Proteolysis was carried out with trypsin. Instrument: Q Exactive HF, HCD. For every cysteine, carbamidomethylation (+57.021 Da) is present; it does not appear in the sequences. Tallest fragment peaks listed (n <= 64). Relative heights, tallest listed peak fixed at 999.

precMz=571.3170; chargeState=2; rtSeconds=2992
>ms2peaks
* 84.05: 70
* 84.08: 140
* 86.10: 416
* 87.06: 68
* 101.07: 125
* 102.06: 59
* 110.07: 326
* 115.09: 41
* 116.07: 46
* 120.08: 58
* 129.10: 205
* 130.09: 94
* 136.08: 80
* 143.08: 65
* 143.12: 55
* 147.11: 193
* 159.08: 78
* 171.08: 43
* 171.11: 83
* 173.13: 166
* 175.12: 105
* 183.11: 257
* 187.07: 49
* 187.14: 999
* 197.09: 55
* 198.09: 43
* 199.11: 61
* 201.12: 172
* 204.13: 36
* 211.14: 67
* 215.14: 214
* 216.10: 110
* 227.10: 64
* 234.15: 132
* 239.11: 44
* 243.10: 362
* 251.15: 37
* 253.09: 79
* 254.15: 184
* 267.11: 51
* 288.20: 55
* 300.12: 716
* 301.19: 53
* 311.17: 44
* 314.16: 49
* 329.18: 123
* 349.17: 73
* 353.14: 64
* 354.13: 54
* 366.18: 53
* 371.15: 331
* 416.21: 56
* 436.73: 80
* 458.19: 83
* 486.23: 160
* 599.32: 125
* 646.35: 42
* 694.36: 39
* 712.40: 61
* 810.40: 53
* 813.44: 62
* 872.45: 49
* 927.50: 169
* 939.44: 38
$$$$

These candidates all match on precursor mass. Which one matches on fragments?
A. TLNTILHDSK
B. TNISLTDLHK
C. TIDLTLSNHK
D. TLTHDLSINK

It's A: TLNTILHDSK. The number of matched b and y ions is 10 for A, 5 for B, 3 for C and 3 for D.

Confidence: near certain
Peak assignments: 187.14 (a2); 86.10 (immonium L/I); 110.07 (immonium H); 215.14 (b2); 129.10 (y1-H2O); 147.11 (y1); 927.50 (y8); 486.23 (y4); 84.08 (immonium K-NH3); 234.15 (y2); 599.32 (y5); 329.18 (b3); 130.09 (y1-NH3); 349.17 (y3); 87.06 (immonium N); 813.44 (y7); 712.40 (y6); 366.18 (int(LHD)); 301.19 (a3); 311.17 (b3-H2O)